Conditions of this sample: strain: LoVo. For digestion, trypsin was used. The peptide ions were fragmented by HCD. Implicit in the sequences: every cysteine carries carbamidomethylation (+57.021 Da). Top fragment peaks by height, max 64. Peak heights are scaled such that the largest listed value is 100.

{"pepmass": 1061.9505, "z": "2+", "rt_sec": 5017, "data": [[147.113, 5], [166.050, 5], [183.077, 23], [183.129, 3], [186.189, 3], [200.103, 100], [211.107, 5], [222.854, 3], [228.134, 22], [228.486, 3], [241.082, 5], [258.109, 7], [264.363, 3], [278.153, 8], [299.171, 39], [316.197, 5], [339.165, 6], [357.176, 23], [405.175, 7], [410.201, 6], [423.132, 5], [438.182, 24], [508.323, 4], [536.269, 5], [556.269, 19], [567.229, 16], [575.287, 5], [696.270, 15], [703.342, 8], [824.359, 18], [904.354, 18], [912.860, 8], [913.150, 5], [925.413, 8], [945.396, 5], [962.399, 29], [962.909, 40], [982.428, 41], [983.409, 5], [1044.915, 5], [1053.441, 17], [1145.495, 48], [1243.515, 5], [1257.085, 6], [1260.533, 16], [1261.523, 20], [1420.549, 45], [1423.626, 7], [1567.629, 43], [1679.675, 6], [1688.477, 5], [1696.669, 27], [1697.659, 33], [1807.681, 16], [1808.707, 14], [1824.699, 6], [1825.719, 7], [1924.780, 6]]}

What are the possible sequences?
AQVQEFCDYGTKEECMK
Certainty: very strong

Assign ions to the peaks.
mz,ion
147.113,y1
278.153,y2
438.182,y3
567.229,y4
696.270,y5
824.359,y6
925.413,y7
982.428,y8
1145.495,y9
1260.533,y10
1420.549,y11
1567.629,y12
1696.669,y13
1824.699,y14
912.860,y14++
962.399,y15++
200.103,b2
299.171,b3
556.269,b5
703.342,b6
1243.515,y10-NH3
1807.681,y14-NH3
904.354,y14-NH3++
183.077,b2-NH3
410.201,b4-NH3
1053.441,precursor-NH3++
228.134,internal QV
258.109,internal QE
339.165,internal VQE-H2O
357.176,internal VQE
405.175,internal QEF
423.132,internal FCD
962.909,y15++ isotope
1697.659,y13 isotope

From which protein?
N(6)-adenosine-methyltransferase catalytic subunit METTL3 (METTL3, Q86U44), residues 270 to 286.

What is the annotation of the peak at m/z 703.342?
Peak at m/z 703.342, assigned b6: the first 6 residues (AQVQEF), charge 1+.

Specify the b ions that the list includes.
b2, b3, b5 and b6.

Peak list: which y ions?
y1, y2, y3, y4, y5, y6, y7, y8, y9, y10, y11, y12, y13, y14 and y15.